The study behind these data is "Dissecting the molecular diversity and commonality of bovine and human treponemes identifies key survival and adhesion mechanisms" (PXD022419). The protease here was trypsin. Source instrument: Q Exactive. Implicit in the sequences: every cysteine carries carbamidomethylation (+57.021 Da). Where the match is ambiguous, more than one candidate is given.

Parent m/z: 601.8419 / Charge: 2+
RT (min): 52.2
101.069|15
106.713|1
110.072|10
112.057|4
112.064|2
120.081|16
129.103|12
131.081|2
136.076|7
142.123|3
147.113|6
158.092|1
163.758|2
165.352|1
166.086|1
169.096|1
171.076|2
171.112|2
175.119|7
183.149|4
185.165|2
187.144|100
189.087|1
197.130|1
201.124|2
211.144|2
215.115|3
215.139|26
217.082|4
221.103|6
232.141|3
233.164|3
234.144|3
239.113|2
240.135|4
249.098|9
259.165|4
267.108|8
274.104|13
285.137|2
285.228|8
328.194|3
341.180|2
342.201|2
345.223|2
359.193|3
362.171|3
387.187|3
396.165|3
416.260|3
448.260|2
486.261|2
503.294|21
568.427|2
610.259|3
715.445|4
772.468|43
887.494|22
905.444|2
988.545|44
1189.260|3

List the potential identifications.
1. TLTDGIVSALGR (confidence 0.99)

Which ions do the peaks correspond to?
158.09 [y1-NH3], 171.11 [internal-GI], 175.12 [y1], 187.14 [a2], 189.09 [internal-TD-CO], 197.13 [b2-H2O], 215.12 [y2-NH3], 215.14 [b2], 217.08 [internal-TD], 232.14 [y2], 274.10 [internal-TDG], 328.19 [y3-NH3], 345.22 [y3], 387.19 [internal-LTDG], 416.26 [y4], 503.29 [y5], 715.45 [y7], 772.47 [y8], 887.49 [y9], 988.55 [y10]